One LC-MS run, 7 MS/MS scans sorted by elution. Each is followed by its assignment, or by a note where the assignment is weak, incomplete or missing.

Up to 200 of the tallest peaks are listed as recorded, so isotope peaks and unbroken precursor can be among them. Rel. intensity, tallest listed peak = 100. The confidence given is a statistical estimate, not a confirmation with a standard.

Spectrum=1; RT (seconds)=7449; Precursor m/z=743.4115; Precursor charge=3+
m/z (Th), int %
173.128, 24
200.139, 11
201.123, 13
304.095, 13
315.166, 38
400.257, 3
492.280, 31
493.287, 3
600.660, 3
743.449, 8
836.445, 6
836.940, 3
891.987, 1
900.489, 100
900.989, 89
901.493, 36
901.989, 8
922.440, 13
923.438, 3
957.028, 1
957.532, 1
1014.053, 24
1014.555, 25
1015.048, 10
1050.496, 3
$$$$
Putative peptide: TVNIPSYQVRPGDVVAVREK selected as M+1
Posterior probability: 60%
Runners-up: nothing close
Peaks accounted for: y16++ (900.49); y17++ (957.03); y18++ (1014.05); b2+ (201.12); b3+ (315.17); a2+ (173.13); y16++ 13C (900.99); y16++ 13C2 (901.49); y16++ 13C3 (901.99); y17++ 13C (957.53); y18++ 13C (1014.56); y18++ 13C2 (1015.05)

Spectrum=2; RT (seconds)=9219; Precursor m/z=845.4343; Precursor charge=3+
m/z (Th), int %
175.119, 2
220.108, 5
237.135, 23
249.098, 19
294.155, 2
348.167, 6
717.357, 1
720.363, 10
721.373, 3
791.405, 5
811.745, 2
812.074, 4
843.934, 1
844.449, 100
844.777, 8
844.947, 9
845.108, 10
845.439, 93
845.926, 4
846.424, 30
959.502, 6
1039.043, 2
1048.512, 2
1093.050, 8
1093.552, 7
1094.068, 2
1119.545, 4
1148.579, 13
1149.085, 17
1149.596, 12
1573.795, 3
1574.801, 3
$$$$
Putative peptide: VHGYFIELPTKQAEQAPGDYIR selected as M+2
Posterior probability: 90%
Runners-up: nothing close
Peaks accounted for: y1+ (175.12); y6+ (720.36); y7+ (791.41); y9+ (1048.51); y10+ (1119.55); y14+ (1573.80); y20++ (1148.58); y21+++ (811.75); b2+ (237.14); b3+ (294.16); b8+ (959.50); b4-H2O++ (220.11); y21+++ 13C (812.07); y20++ 13C (1149.09); y20++ 13C2 (1149.60); y14+ 13C (1574.80)

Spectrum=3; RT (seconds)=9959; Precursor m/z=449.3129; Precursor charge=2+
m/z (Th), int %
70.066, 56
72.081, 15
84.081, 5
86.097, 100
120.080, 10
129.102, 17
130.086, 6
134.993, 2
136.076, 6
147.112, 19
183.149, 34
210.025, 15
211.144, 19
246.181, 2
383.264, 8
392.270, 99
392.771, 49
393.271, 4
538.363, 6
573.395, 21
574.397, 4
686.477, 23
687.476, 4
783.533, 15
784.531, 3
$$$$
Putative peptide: LPLTLLVK selected as M+1
Posterior probability: 99%
Runners-up: nothing close
Peaks accounted for: y1+ (147.11); y2+ (246.18); y5+ (573.40); y6+ (686.48); y7+ (783.53); y7++ (392.27); b2+ (211.14); b5+ (538.36); y1-H2O+ (129.10); y1-NH3+ (130.09); y7-H2O++ (383.26); a2+ (183.15); imm. P (70.07); imm. V (72.08); imm. K-NH3 (84.08); imm. L/I (86.10); y7++ 13C (392.77); y7++ 13C2 (393.27); y5+ 13C (574.40); y6+ 13C (687.48); y7+ 13C (784.53)

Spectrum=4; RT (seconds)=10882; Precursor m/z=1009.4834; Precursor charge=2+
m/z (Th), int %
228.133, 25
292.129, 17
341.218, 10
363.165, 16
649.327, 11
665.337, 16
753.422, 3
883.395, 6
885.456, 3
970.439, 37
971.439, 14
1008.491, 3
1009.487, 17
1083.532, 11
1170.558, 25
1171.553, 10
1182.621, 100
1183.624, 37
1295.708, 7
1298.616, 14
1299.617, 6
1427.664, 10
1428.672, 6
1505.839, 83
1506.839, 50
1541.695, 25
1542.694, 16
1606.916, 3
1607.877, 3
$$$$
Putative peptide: EAKFDLQ(deam)LHSEEDRSGR
Posterior probability: 45%
Runners-up: EAKFDLQLHSEEDRSGR selected as M+1 (5%)
Peaks accounted for for the leading candidate: y12+ (1427.66); b9+ (1083.53); b10+ (1170.56); precursor++ (1009.49); b10+ 13C (1171.55); y12+ 13C (1428.67)

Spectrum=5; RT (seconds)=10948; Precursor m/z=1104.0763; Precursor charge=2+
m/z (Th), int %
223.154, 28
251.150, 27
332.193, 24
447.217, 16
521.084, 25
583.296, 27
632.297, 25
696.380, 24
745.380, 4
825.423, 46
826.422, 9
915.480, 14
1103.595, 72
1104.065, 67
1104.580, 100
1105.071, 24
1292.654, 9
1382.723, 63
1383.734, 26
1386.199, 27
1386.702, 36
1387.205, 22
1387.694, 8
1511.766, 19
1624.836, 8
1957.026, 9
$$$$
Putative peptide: HINFAIEPGEAIGIIGQN(deam)GAGK
Posterior probability: 90%
Runners-up: nothing close
Peaks accounted for: y4+ (332.19); y5+ (447.22); y7+ (632.30); y8+ (745.38); y10+ (915.48); y15+ (1382.72); y16+ (1511.77); y17+ (1624.84); b2+ (251.15); b5+ (583.30); b6+ (696.38); b7+ (825.42); b12+ (1292.65); a2+ (223.15); precursor++ (1104.07); b7+ 13C (826.42); y15+ 13C (1383.73)

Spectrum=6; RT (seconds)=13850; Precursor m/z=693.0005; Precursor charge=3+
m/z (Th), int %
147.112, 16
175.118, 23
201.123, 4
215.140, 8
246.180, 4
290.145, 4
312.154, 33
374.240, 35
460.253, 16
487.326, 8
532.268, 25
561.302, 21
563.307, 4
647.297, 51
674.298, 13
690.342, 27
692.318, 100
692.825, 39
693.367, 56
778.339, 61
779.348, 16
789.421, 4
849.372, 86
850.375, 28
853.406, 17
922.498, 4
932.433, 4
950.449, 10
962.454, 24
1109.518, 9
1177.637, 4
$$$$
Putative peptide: LTDVYADTAFLAM(ox)DLEDR selected as M+2
Posterior probability: 85%
Runners-up: nothing close
Peaks accounted for: y1+ (175.12); y2+ (290.15); y4+ (532.27); y5+ (647.30); b2+ (215.14); b9+ (950.45); b3-H2O+ (312.15); b9-H2O+ (932.43)

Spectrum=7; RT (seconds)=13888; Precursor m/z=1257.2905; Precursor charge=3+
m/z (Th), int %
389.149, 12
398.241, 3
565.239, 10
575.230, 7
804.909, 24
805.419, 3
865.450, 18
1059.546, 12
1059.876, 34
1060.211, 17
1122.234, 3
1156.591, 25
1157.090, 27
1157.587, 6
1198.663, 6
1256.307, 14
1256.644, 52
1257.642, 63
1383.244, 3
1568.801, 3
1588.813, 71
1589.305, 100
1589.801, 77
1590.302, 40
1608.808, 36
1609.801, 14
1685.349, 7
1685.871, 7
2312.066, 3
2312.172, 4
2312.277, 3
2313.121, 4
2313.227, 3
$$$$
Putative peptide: MSSTWPGPNTWLVPHQDLLPEWVTGQHDTVALR selected as M+1
Posterior probability: 60%
Runners-up: nothing close
Peaks accounted for: y14+ (1608.81); y14++ (804.91); y20+ (2312.17); y20++ (1156.59); y28++ (1588.81); b4-H2O+ (389.15); b5-H2O+ (575.23); y20++ 13C (1157.09); y20++ 13C2 (1157.59); y28++ 13C (1589.31); y28++ 13C2 (1589.80); y28++ 13C3 (1590.30); y14+ 13C (1609.80)

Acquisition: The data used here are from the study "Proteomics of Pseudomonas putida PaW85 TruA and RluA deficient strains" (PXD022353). The sample derives from Pseudomonas putida KT2440. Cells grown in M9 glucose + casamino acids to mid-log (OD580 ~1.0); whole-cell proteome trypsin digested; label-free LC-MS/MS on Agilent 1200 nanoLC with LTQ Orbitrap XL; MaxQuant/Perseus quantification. Experimental condition: strain: PaW85 (KT2440 isogenic); material: whole cells; genotype: wild type; medium: M9 glucose + casamino acids; time: mid-log phase. Digestion: trypsin. Instrument = LTQ Orbitrap XL.